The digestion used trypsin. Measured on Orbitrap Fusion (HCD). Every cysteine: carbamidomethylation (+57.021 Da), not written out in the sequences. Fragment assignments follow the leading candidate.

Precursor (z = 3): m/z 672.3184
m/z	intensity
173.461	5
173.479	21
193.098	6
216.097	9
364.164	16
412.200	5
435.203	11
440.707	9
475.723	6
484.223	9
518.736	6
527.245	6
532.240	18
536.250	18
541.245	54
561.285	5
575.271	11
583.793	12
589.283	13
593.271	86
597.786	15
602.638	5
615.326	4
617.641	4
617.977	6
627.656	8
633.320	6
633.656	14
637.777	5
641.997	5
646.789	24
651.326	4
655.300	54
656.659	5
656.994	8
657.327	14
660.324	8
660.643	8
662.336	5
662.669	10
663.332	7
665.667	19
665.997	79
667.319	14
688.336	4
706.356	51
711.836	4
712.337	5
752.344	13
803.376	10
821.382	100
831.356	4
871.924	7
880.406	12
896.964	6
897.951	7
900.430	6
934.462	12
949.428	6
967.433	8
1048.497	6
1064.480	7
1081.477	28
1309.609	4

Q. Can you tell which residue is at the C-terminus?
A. Lysine, i.e. K.

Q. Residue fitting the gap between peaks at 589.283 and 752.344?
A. The two peaks differ by 163.061; this matches tyrosine (Y), residue mass 163.063.

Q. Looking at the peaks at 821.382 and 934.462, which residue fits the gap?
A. Gap: 113.080 | Match: leucine or isoleucine (L/I) | Residue mass: 113.084

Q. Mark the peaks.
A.
m/z 821.382: y8+
m/z 593.271: y6+
m/z 541.245: b10++
m/z 655.300: b12++
m/z 706.356: y7+
m/z 1081.477: b10+
m/z 646.789: b12-NH3++
m/z 532.240: b10-H2O++
m/z 536.250: y5+
m/z 364.164: y3+
m/z 597.786: b11++
m/z 752.344: b6+
m/z 589.283: b5+
m/z 934.462: y9+
m/z 880.406: b8+
m/z 435.203: y4+
m/z 803.376: y8-H2O+
m/z 484.223: b9++
m/z 216.097: b2+
m/z 440.707: b8++
m/z 967.433: b9+
m/z 900.430: y17++
m/z 949.428: b9-H2O+
m/z 561.285: a5+
m/z 712.337: b13++ iso1
m/z 412.200: b7++
m/z 711.836: b13++

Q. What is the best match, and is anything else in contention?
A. TNVHHYAGSNIDLGTACGK
Confidence in the match: almost certain

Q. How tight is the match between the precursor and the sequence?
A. Referenced to the computed m/z of 672.3182, the error is +0.3 ppm.

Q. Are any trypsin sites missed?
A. No, none.

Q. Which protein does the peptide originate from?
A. 60S ribosomal protein L30 (rpl30, B6K433), residues 71 to 89.